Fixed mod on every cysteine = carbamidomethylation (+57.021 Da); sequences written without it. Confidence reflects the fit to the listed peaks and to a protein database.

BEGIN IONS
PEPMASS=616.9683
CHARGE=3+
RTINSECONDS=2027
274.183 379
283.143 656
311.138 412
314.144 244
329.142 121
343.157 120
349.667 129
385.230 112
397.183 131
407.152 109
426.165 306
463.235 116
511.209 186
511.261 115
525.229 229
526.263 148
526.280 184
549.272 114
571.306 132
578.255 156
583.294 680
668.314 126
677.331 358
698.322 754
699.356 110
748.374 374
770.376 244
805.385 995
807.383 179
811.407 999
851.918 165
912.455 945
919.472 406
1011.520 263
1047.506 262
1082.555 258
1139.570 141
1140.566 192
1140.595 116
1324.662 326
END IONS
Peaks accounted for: y7 at 811.407; y8 at 912.455; y6 at 698.322; y5 at 583.294; a2 at 283.143; b2 at 311.138; y2 at 274.183; y13 at 1324.662; b3 at 426.165; y9 at 1011.520; y10 at 1082.555; internal-NAGA at 314.144; b4 at 525.229; y11 isotope at 1140.566; y4 at 526.280; y11 at 1139.570; y6^2 at 349.667; internal-DVN at 329.142
Leading candidate: FYDVNAGAVTIDGHDVR
How sure: very strong
Modifications: none
Elemental formula: C81H121N23O27
Calculated monoisotopic mass: 1847.8802 Da
Error: +1.5 ppm
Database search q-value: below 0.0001
Source protein: Phospholipid-lipopolysaccharide ABC transporter (CCNA_00307, A0A0H3C504)
Position in protein: 406-422
Precursor neutral mass: 1847.883 Da
Order taken from the database: F1-Y2, N5-A6, H14-D15, V16-R17

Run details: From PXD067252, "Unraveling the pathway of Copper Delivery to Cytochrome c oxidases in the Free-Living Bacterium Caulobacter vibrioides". Origin (species): Caulobacter vibrioides NA1000. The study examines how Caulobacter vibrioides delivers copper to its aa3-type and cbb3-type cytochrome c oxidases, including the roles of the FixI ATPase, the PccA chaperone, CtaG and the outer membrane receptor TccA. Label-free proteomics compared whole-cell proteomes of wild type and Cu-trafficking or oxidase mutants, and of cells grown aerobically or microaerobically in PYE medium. Conditions of this sample: strain: NA1000; material: whole cells. Protease used: trypsin. Instrument used: timsTOF Pro.